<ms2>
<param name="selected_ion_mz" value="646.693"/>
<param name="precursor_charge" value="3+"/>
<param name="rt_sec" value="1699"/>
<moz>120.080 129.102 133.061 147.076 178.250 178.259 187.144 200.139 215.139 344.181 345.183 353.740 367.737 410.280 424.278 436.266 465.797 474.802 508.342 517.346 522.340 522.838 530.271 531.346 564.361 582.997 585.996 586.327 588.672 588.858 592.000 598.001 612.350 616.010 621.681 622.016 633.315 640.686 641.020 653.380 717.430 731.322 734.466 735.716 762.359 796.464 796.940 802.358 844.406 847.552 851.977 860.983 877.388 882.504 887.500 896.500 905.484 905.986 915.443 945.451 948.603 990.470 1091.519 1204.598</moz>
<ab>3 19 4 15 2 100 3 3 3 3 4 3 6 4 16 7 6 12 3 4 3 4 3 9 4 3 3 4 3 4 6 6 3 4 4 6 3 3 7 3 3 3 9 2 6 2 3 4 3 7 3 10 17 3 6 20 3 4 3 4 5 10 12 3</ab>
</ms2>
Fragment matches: y(2) +AG 147.076; y(7) 633.315; y(8) +E 762.359; y(9) +D 877.388; y(10) +I 990.470; y(11) +T 1091.519; y(12) +L 1204.598; y(18)²⁺ 905.484; b(2) +KA 200.139; b(4) +VH 436.266; b(5) +K 564.361; b(7) +AV 734.466; b(7)²⁺ 367.737; b(8) +L 847.552; b(8)²⁺ 424.278; b(9) +T 948.603; b(9)²⁺ 474.802; b(10)²⁺ +I 531.346; b(11)²⁺ +D 588.858; b(12)²⁺ +E 653.380; b(13)²⁺ +K 717.430; b(15)²⁺ +GT 796.464; b(16)²⁺ +E 860.983; b(17)²⁺ +A 896.500; b(9)-H2O²⁺ 465.797; b(10)-H2O²⁺ 522.340; b(16)-H2O²⁺ 851.977; b(17)-H2O²⁺ 887.500; prec-H2O³⁺ 640.686; prec-NH3³⁺ 641.020; int(LT-CO) 187.144; int(LT) 215.139; y(18)²⁺ iso1 905.986
Proposed peptide: KAVHKAVLTIDEKGTEAAG - confident, 99%
Monoisotopic mass: 1937.0582 Da
Share of listed intensity explained: 51%
Bonds covered: 14 of 18
From protein: Alpha-1-antitrypsin (SERPINA1, P01009)

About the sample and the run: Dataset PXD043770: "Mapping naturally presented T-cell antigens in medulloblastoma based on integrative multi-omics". Taxon: Homo sapiens. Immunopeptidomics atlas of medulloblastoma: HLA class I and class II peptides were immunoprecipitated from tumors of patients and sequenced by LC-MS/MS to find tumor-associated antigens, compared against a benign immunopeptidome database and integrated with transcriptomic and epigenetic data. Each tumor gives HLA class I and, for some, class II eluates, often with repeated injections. Take into account that no protease digestion was applied to these peptides. Fragmentation was carried out by HCD, with Orbitrap Fusion Lumos as the instrument.